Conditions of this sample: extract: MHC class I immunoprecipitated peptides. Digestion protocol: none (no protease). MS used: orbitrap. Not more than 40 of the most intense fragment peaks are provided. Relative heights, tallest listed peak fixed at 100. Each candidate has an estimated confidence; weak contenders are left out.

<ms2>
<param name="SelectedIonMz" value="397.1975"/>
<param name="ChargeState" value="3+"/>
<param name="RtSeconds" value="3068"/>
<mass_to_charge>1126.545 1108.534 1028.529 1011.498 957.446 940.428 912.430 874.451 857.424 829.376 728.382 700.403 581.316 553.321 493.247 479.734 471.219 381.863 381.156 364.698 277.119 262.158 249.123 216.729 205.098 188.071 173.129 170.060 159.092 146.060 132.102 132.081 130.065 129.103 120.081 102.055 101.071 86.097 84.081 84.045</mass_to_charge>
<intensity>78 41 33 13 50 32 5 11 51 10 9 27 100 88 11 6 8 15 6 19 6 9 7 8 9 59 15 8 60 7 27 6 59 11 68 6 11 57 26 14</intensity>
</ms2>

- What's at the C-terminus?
  Tryptophan [W].

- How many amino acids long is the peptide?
  Peptide length = 9 residues.

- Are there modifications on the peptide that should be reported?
  Modifications to report: none.

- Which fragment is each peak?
  205.098 is y1, 581.316 is b5, 728.382 is b6, 364.698 is b6^2, 857.424 is b7, 493.247 is b8^2, 173.129 is a2, 553.321 is a5, 84.045 is immonium E-H2O, 86.097 is immonium L/I, 101.071 is immonium Q, 102.055 is immonium E, 120.081 is immonium F, 159.092 is immonium W

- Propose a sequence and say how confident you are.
    SLRSHFEQW, probability 99%

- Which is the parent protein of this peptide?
  Heterogeneous nuclear ribonucleoprotein A1 (HNRNPA1, P09651), residues 29 to 37 (not unique: other genes encoding it, 2).

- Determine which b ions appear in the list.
  b5, b6, b7 and b8.

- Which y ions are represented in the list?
  y1.